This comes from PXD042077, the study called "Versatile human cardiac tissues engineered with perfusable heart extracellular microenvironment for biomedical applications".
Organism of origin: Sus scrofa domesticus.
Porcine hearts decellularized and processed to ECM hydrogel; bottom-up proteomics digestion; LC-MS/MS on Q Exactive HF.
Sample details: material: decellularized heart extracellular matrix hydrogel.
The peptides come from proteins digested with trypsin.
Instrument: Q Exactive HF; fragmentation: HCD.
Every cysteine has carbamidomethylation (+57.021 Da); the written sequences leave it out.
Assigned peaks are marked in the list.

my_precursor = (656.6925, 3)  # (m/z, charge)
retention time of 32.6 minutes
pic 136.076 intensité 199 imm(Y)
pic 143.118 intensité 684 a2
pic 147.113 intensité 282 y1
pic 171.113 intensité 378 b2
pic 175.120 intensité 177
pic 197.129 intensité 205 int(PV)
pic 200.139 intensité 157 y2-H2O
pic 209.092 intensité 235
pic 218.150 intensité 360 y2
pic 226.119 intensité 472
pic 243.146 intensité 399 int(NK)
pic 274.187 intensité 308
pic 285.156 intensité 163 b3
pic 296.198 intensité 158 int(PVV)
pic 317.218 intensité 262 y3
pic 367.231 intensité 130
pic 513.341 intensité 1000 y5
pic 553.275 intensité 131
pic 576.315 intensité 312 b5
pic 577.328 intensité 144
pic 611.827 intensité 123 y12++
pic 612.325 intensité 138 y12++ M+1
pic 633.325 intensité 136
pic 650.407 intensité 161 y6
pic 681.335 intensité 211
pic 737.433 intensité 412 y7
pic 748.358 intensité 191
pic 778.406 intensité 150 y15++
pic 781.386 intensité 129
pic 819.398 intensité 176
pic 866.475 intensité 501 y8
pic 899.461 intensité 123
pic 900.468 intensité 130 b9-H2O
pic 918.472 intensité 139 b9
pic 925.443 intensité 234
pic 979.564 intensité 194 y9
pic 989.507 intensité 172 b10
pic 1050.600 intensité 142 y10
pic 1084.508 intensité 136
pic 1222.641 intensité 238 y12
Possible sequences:
  AVNKYGIGDALESHPVVAK (prob. 0.99)
PTMs: none; Calculated mass: 1967.0476 Da; Mass error: +4.1 ppm; Share of listed intensity explained: 71%; Backbone bonds with an ion: 14 of 18; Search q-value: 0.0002; Neutral mass: 1967.056 Da